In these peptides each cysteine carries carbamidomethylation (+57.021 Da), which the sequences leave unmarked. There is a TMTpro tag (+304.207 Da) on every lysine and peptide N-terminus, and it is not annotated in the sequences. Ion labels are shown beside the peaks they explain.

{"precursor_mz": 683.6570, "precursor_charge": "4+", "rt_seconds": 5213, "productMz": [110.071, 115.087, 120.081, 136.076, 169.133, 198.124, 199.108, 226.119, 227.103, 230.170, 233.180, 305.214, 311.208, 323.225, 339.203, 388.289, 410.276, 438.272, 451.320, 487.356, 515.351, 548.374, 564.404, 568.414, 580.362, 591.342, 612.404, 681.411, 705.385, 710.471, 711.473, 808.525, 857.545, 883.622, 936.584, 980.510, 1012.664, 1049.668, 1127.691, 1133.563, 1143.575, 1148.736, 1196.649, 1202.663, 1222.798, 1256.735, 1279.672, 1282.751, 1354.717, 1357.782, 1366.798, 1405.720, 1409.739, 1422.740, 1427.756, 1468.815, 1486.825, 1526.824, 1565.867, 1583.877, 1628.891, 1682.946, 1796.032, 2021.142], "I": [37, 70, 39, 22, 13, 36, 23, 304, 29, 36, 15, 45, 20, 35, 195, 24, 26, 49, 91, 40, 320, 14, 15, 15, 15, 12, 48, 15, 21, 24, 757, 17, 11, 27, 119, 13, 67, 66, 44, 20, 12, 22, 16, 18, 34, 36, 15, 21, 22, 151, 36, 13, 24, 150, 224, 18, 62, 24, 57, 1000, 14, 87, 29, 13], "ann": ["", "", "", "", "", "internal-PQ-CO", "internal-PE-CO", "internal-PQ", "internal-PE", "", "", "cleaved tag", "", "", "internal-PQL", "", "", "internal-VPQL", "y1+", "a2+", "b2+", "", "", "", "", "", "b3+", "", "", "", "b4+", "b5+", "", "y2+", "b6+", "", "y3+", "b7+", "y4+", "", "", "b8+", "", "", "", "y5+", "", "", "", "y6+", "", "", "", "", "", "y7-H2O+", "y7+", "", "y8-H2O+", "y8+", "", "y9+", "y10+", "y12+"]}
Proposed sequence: PLPVPQLVPETEDEKK
How sure: very high
Modifications: only the fixed ones
Molecular formula: C106[13C]21H210N22[15N]6O36
Monoisotopic mass: 2730.5989 Da
Error: -0.0 ppm
Share of listed intensity explained: 77%
Backbone bonds with an ion: 14 of 15
Species: Rattus norvegicus
Order taken from the database: P1-L2

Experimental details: The sample material stems from Rattus norvegicus. Sample details: material: hippocampus; time: young adult (8 weeks old at start); tmt mix: ethanol gavage and water gavage rats; fraction: 7. Proteins were proteolysed with trypsin. Instrument = Q Exactive HF.